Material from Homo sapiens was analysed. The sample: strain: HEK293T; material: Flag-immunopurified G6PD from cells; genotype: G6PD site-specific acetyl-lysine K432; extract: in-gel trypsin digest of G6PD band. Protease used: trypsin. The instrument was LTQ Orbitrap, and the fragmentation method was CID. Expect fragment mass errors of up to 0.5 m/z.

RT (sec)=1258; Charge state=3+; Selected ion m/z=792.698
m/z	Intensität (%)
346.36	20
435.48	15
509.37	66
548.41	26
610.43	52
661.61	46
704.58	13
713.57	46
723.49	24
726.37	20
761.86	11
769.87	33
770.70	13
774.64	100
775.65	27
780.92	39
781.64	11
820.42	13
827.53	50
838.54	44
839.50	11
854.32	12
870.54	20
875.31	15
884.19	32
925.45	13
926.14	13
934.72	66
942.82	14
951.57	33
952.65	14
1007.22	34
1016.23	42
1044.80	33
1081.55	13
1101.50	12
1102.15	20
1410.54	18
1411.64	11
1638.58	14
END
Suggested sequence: KPGM(diox)FFNPEESELDLTYGNR
Chance of being right: 80%
Precursor neutral mass: 2375.072 Da
Matched peaks: {"y3": 346.36, "y4": 509.37, "y5": 610.43, "b12-H2O(2+) or y12-H2O(2+)": 704.58, "y12(2+) or b12(2+)": 713.57, "y6": 723.49, "y13(2+)": 761.86, "b13(2+)": 769.87, "y7-H2O": 820.42, "b14(2+)": 827.53, "y7": 838.54, "y7 isotope": 839.50, "b15(2+)": 884.19, "b16-H2O(2+)": 925.45, "b16(2+)": 934.72, "y8 or b8": 951.57, "b17-H2O(2+)": 1007.22, "b17(2+)": 1016.23, "b18(2+)": 1044.80, "b19(2+)": 1101.50}